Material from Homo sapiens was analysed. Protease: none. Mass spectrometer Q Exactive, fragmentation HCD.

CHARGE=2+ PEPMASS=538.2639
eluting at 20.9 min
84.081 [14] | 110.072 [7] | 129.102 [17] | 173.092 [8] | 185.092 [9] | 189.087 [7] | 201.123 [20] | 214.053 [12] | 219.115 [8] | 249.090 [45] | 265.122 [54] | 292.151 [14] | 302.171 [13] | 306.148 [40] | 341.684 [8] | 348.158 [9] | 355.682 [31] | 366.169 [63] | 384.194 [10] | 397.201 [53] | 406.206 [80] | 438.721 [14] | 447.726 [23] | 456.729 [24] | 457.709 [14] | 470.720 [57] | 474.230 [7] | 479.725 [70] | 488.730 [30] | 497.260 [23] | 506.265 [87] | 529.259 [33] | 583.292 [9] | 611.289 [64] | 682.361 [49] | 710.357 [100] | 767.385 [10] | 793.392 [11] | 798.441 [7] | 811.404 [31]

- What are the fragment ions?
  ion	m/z
y2	265.12
y3	366.17
b4	474.23
b5	611.29
b5^2	306.15
b6	710.36
b6^2	355.68
b7	811.40
b7^2	406.21
b8^2	479.73
y2-CH4SO	201.12
y3-CH4SO	302.17
y3-H2O	348.16
b7-H2O	793.39
b7-H2O^2	397.20
b8-H2O^2	470.72
a5	583.29
a6	682.36
prec-CH4SO^2	506.27
prec-H2O^2	529.26
internal TS	189.09
internal TM[+15.9949]	249.09
Imm-H	110.07

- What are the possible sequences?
  1. RETSHVTM[+15.9949]V | near certain, 99%